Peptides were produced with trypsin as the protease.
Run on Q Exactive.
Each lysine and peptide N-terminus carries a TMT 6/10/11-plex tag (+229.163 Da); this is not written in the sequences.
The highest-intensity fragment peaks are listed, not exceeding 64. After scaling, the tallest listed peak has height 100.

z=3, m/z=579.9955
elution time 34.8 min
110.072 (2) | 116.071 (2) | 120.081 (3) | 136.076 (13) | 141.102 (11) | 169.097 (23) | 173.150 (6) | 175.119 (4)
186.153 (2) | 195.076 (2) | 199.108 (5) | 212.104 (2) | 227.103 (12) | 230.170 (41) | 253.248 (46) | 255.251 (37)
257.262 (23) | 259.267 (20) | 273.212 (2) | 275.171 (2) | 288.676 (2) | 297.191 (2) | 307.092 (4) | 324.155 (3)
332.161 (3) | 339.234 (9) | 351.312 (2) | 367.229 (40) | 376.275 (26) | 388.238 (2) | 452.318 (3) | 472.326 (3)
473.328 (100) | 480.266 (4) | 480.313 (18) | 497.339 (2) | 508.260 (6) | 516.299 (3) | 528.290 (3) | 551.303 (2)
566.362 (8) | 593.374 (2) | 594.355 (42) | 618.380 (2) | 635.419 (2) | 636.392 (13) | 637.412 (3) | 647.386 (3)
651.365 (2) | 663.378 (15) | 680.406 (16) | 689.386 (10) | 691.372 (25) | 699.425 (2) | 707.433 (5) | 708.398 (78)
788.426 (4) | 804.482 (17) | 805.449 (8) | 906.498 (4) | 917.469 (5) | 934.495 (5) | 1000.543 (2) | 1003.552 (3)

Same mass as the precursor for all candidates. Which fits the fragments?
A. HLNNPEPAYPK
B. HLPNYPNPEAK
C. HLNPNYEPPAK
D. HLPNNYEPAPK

A
Per candidate, the matched b and y ions number 11 for A, 4 for B, 5 for C and 5 for D.

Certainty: high
Fragment ions:
Imm-H	110.072
Imm-Y	136.076
internal PA-28	141.102
internal PA	169.097
internal PE-28	199.108
internal NP	212.104
internal PE	227.103
intact tag	230.170
b3-18^2+	288.676
internal PEP	324.155
internal PAY	332.161
a1	339.234
b1	367.229
y1	376.275
a2	452.318
y2	473.328
b2	480.313
a3	566.362
b3	594.355
y3-18	618.380
y3	636.392
a4	680.406
b4-17	691.372
y4	707.433
b4	708.398
b5-17	788.426
y5	804.482
b5	805.449
a6	906.498
b6-17	917.469
b6	934.495